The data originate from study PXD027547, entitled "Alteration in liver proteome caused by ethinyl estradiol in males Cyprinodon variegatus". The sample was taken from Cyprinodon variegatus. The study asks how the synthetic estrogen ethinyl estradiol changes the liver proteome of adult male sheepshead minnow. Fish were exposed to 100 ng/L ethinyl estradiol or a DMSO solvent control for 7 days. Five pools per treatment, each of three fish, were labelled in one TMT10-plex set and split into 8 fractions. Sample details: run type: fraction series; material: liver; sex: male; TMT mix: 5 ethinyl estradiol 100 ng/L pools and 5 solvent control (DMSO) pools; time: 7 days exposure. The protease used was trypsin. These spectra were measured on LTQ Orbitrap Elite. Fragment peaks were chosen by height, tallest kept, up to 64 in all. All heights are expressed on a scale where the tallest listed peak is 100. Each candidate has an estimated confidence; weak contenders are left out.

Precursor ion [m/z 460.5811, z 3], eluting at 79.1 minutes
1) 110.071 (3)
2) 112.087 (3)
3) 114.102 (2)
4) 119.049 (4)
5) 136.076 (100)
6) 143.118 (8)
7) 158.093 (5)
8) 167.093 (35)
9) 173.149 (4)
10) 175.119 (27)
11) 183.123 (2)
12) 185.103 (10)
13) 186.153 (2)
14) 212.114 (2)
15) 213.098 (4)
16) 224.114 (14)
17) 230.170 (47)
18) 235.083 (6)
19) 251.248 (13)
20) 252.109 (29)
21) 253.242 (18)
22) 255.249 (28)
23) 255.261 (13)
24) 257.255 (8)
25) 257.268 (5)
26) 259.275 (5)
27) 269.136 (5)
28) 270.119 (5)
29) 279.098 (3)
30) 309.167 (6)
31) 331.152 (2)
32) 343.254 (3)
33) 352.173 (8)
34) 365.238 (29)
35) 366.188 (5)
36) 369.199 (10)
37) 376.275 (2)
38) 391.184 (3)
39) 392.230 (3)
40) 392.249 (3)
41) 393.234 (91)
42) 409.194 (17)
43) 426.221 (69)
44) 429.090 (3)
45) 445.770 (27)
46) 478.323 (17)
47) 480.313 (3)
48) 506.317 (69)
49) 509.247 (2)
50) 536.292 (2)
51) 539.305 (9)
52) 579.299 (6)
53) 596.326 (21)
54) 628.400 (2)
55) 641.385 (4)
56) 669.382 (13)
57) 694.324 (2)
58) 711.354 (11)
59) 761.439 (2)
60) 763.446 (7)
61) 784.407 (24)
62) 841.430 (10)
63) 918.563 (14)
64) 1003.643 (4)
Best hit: [TMT6plex]-YLYDGIGH[Carbamidomethyl]R
Confidence: very likely, 90%
PTMs: a TMT 6/10/11-plex tag on the N-terminus and carbamidomethylation on H8
Formula: C60[13C]4H95N16[15N]O17
Monoisotopic mass: 1378.7196 Da
Precursor mass error: +1.3 ppm
Cleavages seen: 8 of 8
Source protein: Ependymin-like (A0A3Q2CNJ9)
Residues: 47-55
Protein's organism: Cyprinodon variegatus
What each peak is:
imm(H)	110.07
imm(R-NH3)	112.09
imm(Y)	136.08
y1-NH3	158.09
y1	175.12
y2++	185.10
internal-GH[Carbamidomethyl]-CO	224.11
whole tag	230.17
internal-GH[Carbamidomethyl]	252.11
internal-YD	279.10
y2-NH3	352.17
a1	365.24
y2	369.20
b1	393.23
y3-NH3	409.19
y3	426.22
a2	478.32
b2	506.32
y4	539.31
y5-NH3	579.30
y5	596.33
a3	641.39
b3	669.38
y6-NH3	694.32
y6	711.35
b4	784.41
b5	841.43